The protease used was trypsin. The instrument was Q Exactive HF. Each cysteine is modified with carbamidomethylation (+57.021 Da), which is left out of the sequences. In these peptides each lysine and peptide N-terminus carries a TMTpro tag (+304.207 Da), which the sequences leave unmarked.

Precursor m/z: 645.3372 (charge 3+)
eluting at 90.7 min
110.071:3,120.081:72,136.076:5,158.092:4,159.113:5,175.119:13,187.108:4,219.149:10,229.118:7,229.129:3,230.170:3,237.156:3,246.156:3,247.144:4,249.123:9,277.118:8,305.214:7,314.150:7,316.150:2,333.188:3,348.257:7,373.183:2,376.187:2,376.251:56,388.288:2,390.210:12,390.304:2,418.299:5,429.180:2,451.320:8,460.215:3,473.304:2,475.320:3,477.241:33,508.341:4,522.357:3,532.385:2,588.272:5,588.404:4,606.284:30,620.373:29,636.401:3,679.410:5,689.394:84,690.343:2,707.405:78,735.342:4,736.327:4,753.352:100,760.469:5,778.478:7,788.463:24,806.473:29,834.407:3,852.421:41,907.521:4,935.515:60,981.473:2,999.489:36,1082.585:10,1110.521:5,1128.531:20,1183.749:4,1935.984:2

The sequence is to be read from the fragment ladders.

A precursor at m/z 645.3372 with charge 3+ means a neutral mass of 1932.990 Da.

In the y series, reading runs from the C-terminus and begins at water plus a proton (19.018):
y1 175.119: +156.101 = R
y2 246.156: +71.037 = A
y3 333.188: +87.032 = S
y4 390.210: +57.022 = G
y5 477.241: +87.031 = S
y6 606.284: +129.043 = E
y7 753.352: +147.068 = F
y8 852.421: +99.069 = V
y9 999.489: +147.068 = F
y10 1128.531: +129.042 = E
Subtract the last y ion from the whole peptide (MH+): 805.47 = a gap (residues unknown)

The b-ion series, read from the N-terminus, with a start of 1.007 (one proton):
b1 376.251: +375.244 = A with the terminal +304.21
b2 473.304: +97.053 = P
b3 620.373: +147.069 = F
b4 707.405: +87.032 = S
b5 806.473: +99.068 = V
b6 935.515: +129.042 = E
b7 1082.585: +147.070 = F

We match the spectrum to APFSVEFVFESGSAR, calculated mass 1932.991 Da.

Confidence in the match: firm
Fragment assignments: 120.081 imm(F) | 158.092 y1-NH3 | 159.113 int SV-CO | 175.119 y1 | 187.108 int SV | 219.149 int FV-CO | 229.118 int VE | 229.129 y2-NH3 | 246.156 y2 | 247.144 int FV | 249.123 int EF-CO | 277.118 int EF | 305.214 whole tag | 316.150 int SVE | 333.188 y3 | 348.257 a1 | 373.183 y4-NH3 | 376.187 int VEF | 376.251 b1 | 390.210 y4 | 460.215 y5-NH3 | 473.304 b2 | 477.241 y5 | 588.272 y6-H2O | 606.284 y6 | 620.373 b3 | 679.410 a4 | 689.394 b4-H2O | 707.405 b4 | 735.342 y7-H2O | 736.327 y7-NH3 | 753.352 y7 | 778.478 a5 | 788.463 b5-H2O | 806.473 b5 | 834.407 y8-H2O | 852.421 y8 | 907.521 a6 | 935.515 b6 | 981.473 y9-H2O | 999.489 y9 | 1082.585 b7 | 1110.521 y10-H2O | 1128.531 y10